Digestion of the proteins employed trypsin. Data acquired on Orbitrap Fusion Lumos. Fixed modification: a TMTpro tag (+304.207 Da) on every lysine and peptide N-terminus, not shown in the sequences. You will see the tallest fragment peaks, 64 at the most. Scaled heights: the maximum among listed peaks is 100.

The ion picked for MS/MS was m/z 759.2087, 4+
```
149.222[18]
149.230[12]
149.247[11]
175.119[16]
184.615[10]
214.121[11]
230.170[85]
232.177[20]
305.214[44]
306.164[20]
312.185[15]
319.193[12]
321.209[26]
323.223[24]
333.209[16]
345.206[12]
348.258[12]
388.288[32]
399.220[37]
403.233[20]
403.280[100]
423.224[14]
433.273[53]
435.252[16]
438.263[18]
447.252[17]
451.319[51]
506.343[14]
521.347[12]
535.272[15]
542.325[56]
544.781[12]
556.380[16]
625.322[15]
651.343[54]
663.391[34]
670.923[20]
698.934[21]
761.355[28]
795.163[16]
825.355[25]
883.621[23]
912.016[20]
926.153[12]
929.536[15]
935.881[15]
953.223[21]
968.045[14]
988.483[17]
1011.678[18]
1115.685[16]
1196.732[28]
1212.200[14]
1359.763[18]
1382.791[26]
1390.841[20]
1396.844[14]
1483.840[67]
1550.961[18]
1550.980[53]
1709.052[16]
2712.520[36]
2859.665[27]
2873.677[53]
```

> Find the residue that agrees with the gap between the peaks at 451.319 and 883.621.
Spacing 432.302 -> lysine (K) with a TMTpro tag, residue mass 432.302.

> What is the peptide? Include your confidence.
QW[Dioxidation]KIEGTPLETVQKK (0.90)

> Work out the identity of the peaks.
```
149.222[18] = unknown
149.230[12] = unknown
149.247[11] = unknown
175.119[16] = unknown
184.615[10] = unknown
214.121[11] = unknown
230.170[85] = unknown
232.177[20] = unknown
305.214[44] = whole tag
306.164[20] = unknown
312.185[15] = unknown
319.193[12] = unknown
321.209[26] = unknown
323.223[24] = unknown
333.209[16] = unknown
345.206[12] = unknown
348.258[12] = unknown
388.288[32] = unknown
399.220[37] = unknown
403.233[20] = unknown
403.280[100] = unknown
423.224[14] = unknown
433.273[53] = b1
435.252[16] = unknown
438.263[18] = unknown
447.252[17] = unknown
451.319[51] = y1
506.343[14] = y3(2+)
521.347[12] = unknown
535.272[15] = unknown
542.325[56] = b3(2+)
544.781[12] = unknown
556.380[16] = unknown
625.322[15] = unknown
651.343[54] = b2
663.391[34] = b5(2+)
670.923[20] = y6(2+)
698.934[21] = unknown
761.355[28] = unknown
795.163[16] = y13(3+)
825.355[25] = unknown
883.621[23] = y2
912.016[20] = b10(2+)
926.153[12] = unknown
929.536[15] = unknown
935.881[15] = unknown
953.223[21] = unknown
968.045[14] = unknown
988.483[17] = unknown
1011.678[18] = y3
1115.685[16] = unknown
1196.732[28] = b4
1212.200[14] = unknown
1359.763[18] = unknown
1382.791[26] = b6
1390.841[20] = unknown
1396.844[14] = unknown
1483.840[67] = b7
1550.961[18] = unknown
1550.980[53] = y8
1709.052[16] = y10
2712.520[36] = unknown
2859.665[27] = unknown
2873.677[53] = unknown
```

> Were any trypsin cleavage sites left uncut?
Cleavage did not occur after K3 and K14; the total is 2.